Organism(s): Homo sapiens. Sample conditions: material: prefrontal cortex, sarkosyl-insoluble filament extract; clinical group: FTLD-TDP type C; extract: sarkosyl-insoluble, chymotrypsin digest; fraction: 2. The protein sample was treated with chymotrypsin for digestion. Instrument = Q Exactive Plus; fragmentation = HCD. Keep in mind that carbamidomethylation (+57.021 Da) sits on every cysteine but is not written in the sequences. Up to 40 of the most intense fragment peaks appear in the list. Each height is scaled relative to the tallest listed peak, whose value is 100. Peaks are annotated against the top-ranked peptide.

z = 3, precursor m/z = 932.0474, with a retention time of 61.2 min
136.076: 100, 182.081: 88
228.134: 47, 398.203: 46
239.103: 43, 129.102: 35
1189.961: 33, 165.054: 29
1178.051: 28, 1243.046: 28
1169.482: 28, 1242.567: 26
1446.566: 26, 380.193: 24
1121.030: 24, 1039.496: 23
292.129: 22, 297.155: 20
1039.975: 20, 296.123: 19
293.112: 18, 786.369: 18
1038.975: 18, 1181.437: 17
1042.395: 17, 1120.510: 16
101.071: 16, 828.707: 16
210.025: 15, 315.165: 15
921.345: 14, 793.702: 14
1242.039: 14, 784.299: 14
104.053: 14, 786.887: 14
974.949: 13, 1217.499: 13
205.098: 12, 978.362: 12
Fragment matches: 182.081 [y1], 239.103 [y2], 296.123 [y3], 784.299 [y7], 1446.566 [y14], 1189.961 [y26^2], 228.134 [b2], 315.165 [b3], 1181.437 [y26-NH3^2], 297.155 [b3-H2O], 398.203 [b4-H2O], 101.071 [immonium Q], 104.053 [immonium M], 136.076 [immonium Y]
Peptide call: LNSTPGGGSGMGGSGMGGYGRDGMDNQGGY
Match confidence: very likely
Runners-up: -
Modified residues: none
Formula: C110H168N36O44S3
Theoretical neutral mass: 2793.1177 Da
Precursor mass error: +0.9 ppm
Bond coverage: 8 of 29
From protein: Heterogeneous nuclear ribonucleoprotein H3 (HNRNPH3, P31942)
Residues: 267-296
Protein's organism: Homo sapiens
Measured neutral mass: 2793.120 Da
Stretches of unproven order: L1-N2, P5-M16, G17-G23, M24-Q27